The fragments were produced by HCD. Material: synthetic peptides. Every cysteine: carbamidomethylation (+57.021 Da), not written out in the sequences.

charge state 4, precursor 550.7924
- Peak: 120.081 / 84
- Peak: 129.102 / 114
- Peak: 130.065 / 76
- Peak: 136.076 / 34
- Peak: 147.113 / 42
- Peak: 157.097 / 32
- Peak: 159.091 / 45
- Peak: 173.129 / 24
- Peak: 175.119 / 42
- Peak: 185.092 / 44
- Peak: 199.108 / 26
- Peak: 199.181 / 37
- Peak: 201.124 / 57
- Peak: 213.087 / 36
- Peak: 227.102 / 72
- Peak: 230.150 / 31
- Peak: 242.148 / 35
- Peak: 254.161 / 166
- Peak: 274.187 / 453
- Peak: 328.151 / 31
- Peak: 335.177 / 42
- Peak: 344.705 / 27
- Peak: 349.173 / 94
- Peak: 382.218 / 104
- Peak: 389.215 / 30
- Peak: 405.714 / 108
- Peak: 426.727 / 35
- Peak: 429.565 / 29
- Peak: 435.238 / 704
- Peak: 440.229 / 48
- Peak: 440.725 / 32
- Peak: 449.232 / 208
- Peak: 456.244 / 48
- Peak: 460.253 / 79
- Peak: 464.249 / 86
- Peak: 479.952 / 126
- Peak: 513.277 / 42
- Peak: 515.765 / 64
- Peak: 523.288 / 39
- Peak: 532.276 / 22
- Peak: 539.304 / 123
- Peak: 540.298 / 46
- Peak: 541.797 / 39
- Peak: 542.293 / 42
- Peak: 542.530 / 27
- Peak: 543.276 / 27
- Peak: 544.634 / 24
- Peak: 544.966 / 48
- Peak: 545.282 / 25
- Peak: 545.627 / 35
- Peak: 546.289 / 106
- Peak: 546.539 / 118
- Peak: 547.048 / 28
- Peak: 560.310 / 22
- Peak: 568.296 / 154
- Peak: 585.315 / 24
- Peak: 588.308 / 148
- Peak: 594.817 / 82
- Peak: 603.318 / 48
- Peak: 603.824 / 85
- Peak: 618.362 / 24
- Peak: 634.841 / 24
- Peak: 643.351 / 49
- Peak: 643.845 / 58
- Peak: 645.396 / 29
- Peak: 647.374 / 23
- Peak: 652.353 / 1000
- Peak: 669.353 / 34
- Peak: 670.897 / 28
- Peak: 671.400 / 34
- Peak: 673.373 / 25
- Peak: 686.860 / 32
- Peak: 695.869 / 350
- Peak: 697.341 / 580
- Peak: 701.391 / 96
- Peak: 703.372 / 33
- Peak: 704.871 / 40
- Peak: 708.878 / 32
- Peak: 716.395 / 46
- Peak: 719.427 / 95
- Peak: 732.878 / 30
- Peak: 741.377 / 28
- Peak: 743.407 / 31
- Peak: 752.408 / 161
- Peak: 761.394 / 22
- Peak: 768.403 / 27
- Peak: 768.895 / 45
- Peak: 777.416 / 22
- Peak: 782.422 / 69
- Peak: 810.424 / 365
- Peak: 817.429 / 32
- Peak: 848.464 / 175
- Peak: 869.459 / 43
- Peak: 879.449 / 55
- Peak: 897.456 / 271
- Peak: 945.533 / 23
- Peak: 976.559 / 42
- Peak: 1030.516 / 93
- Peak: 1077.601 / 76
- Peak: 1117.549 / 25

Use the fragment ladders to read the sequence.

Precursor (4+) at m/z 550.7924: neutral mass 2199.140 Da.

y series (read from the C-terminus; start 19.018, water plus a proton):
y1 175.119: +156.101 = R
y2 274.187: +99.068 = V
y3 389.215: +115.028 = D
y4 460.253: +71.038 = A
y5 588.308: +128.055 = Q
y6 701.391: +113.083 = L/I
y7 848.464: +147.073 = F
y8 976.559: +128.095 = K
y9 1077.601: +101.042 = T
The gap from the last y ion to the whole peptide (MH+) is 1122.55, which corresponds to an unresolved gap

b ions in order from the N-terminus, measured from a proton (1.007):
b2 254.161: +253.154 = a gap, perhaps P + R
b3 382.218: +128.057 = Q
b4 568.296: +186.078 = W
b5 697.341: +129.045 = E
b6 810.424: +113.083 = L/I
b7 897.456: +87.032 = S

From b 897.456, y 1077.601 and the neutral mass: 226.10 = a gap, perhaps E + P

These steps get as far as <253.154>QWELS<226.10>TKFLQADVR, leaving the gaps open. I and L are not distinguished.

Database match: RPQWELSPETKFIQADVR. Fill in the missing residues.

RP accounts for the 253.154 gap (calc. 253.154).
PE accounts for the 226.10 gap (calc. 226.095).
The whole peptide comes to 2199.144 Da, against 2199.140 measured.

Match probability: 0.99
Ion assignments: 120.081 [imm. F]; 157.097 [internal SP-CO]; 159.091 [imm. W]; 173.129 [internal LS-CO]; 175.119 [y(1)]; 185.092 [internal SP]; 199.108 [internal PE-CO]; 201.124 [internal LS]; 227.102 [internal PE]; 230.150 [internal TK]; 242.148 [internal IQ]; 254.161 [b(2)]; 274.187 [y(2)]; 328.151 [internal PET]; 349.173 [b(5) 2+]; 382.218 [b(3)]; 389.215 [y(3)]; 405.714 [b(6) 2+]; 435.238 [y(11) 3+]; 440.229 [b(7)-H2O 2+]; 440.725 [b(7)-NH3 2+]; 449.232 [b(7) 2+]; 456.244 [internal PETK]; 460.253 [y(4)]; 464.249 [y(12) 3+]; 539.304 [y(9) 2+]; 546.289 [p-H2O 4+]; 546.539 [p-NH3 4+]; 568.296 [b(4)]; 588.308 [y(5)]; 594.817 [y(10)-H2O 2+]; 603.824 [y(10) 2+]; 643.351 [y(11)-H2O 2+]; 643.845 [y(11)-NH3 2+]; 652.353 [y(11) 2+]; 686.860 [y(12)-H2O 2+]; 695.869 [y(12) 2+]; 697.341 [b(5)]; 701.391 [y(6)]; 716.395 [internal PETKFI]; 741.377 [b(12)-H2O 2+]; 743.407 [y(13)-H2O 2+]; 752.408 [y(13) 2+]; 810.424 [b(6)]; 848.464 [y(7)]; 869.459 [a(7)]; 879.449 [b(7)-H2O]; 897.456 [b(7)]; 976.559 [y(8)]; 1077.601 [y(9)]